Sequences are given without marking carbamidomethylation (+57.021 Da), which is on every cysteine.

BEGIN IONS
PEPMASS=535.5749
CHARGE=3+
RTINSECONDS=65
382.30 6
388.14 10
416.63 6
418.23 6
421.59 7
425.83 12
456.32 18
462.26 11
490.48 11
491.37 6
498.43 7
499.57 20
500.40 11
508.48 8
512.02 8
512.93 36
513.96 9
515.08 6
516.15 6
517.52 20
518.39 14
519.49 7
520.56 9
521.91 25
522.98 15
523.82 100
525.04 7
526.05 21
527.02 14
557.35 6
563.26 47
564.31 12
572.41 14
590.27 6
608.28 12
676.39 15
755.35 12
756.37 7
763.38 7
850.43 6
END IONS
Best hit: M(ox)METVFSSLTDAEK [tentative]; or MM(ox)ETVFSSLTDAEK [tentative]
Too few site-determining ions to place the modification firmly.
Fragment annotation under the best match:
  382.30 y7++
  425.83 y8++
  456.32 b8-H2O++
  462.26 y4
  499.57 y9++
  512.93 b9-H2O++
  521.91 b9++
  563.26 y5
  564.31 y5 M+1
  572.41 b10++
  608.28 b5
  676.39 y6
  755.35 b6
  756.37 b6 M+1
  763.38 y7
  850.43 y8

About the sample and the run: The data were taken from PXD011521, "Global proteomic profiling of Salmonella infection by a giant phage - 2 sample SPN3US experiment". Proteolytic enzyme: trypsin. Data acquired on LTQ Orbitrap Velos. Expect fragment mass errors of up to 0.5 m/z.